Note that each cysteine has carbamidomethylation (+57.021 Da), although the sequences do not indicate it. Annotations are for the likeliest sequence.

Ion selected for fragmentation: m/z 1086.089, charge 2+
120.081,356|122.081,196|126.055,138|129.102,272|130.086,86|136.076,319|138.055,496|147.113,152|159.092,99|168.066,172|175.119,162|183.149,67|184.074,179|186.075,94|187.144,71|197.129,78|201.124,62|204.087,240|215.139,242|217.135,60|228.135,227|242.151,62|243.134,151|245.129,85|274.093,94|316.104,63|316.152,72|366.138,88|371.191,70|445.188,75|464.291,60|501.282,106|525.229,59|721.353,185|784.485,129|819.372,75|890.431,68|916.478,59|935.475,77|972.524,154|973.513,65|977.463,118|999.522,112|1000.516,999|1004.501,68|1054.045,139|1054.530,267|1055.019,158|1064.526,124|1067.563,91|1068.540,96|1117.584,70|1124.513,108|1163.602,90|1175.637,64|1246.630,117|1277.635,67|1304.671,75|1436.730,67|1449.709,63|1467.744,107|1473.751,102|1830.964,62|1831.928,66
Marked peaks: 147.113 (y(1)) | 1004.501 (y(9)) | 1117.584 (y(10)) | 1246.630 (y(11)) | 1473.751 (y(13)) | 1830.964 (y(16)) | 972.524 (y(17)^2+) | 228.135 (b(2)) | 129.102 (y(1)-H2O) | 130.086 (y(1)-NH3) | 120.081 (imm(F))
First choice: INLPFLNLELNQELTGNTK (confidence 90%)
Modifications: none; Formula: C97H159N25O31; Matched intensity: 19%; Cleavages seen: 7 of 18; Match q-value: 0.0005; Source protein: Apolipoprotein Ba (apoba, A0A8C4DSJ0); Organism: Dicentrarchus labrax; Neutral mass: 2170.163 Da

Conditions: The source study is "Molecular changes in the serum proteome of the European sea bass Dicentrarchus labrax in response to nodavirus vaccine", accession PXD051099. Sample source (organism): Dicentrarchus labrax. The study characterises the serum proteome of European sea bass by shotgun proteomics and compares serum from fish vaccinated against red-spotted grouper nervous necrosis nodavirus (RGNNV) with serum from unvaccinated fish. Experimental condition: material: blood serum. Proteolysis: trypsin. The instrument used was Orbitrap Exploris 480.